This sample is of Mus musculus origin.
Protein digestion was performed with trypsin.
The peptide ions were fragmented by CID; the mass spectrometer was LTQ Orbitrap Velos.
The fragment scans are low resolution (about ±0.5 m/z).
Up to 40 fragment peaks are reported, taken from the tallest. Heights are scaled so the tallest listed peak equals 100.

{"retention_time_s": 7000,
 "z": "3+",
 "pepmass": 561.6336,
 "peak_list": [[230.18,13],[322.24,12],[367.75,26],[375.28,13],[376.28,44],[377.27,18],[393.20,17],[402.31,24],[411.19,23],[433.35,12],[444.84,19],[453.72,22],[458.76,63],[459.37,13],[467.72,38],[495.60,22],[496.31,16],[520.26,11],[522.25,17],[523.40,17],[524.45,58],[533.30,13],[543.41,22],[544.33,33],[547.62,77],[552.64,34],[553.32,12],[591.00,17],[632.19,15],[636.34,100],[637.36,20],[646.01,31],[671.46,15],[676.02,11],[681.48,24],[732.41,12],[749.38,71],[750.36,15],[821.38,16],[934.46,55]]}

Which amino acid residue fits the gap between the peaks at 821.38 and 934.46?
The observed gap, 113.08, agrees with the residue mass of leucine or isoleucine (L/I), 113.08.

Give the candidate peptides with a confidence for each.
  [TMT6plex]-C[Nethylmaleimide]LYSLINEAFR [firm, 99%]

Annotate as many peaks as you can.
y2 (322.24), y3 (393.20), y4 (522.25), y5 (636.34), y6 (749.38), b4 (821.38), b5 (934.46), b5^2+ (467.72), b6^2+ (524.45), b8^2+ (646.01), b9^2+ (681.48), b2-18 (553.32), b5-18^2+ (458.76), y6^2+ or y3-18 (375.28), y5 isotope (637.36), y6 isotope (750.36)

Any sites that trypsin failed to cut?
None present.